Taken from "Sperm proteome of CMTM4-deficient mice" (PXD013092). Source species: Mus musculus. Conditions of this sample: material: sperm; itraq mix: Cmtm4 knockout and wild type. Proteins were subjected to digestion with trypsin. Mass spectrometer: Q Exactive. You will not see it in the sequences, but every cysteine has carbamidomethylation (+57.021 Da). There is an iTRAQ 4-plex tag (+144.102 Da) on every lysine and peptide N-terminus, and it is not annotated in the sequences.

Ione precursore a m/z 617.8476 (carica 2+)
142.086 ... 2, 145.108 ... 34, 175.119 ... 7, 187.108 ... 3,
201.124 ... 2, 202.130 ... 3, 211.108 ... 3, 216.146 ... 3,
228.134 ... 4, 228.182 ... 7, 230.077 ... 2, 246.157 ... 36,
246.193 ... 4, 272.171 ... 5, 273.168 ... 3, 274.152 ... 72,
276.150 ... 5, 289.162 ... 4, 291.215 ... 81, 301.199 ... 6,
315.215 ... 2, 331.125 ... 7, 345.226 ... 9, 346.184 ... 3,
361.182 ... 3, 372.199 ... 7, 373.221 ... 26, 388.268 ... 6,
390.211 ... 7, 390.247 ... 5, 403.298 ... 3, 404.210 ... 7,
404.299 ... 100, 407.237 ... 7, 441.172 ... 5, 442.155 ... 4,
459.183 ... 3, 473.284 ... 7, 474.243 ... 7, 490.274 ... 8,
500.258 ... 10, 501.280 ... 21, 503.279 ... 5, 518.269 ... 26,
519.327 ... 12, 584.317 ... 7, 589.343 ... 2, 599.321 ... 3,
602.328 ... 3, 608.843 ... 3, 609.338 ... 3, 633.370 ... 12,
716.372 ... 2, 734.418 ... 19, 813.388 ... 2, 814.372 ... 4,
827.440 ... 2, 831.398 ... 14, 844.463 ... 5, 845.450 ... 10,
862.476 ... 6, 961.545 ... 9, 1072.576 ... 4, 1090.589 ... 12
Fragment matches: y1+ +K = 291.215, y2+ +L = 404.299, y3+ +D = 519.327, y4+ +N = 633.370, y5+ +T = 734.418, y6+ +Q = 862.476, y7+ +V = 961.545, b1+ +E = 274.152, b2+ +V = 373.221, b3+ +Q = 501.280, b4+ +T = 602.328, b5+ +N = 716.372, b6+ +D = 831.398, y6-H2O+ = 844.463, y6-NH3+ = 845.450, b4-H2O+ = 584.317, b6-H2O+ = 813.388, b6-NH3+ = 814.372, a1+ = 246.157, a2+ = 345.226, a3+ = 473.284, precursor-H2O++ = 608.843, precursor-NH3++ = 609.338, internal VQ = 228.134, internal ND = 230.077, internal TND = 331.125, internal QTND = 459.183, tag ion = 145.108
What it could be: {"EVQTNDLK": 0.99}
Monoisotopic mass: 1233.6809 Da | Precursor mass error: -0.2 ppm | Share of listed intensity explained: 72% | Bonds covered: 7 of 7 | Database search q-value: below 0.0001 | Residues whose order the peaks leave open: none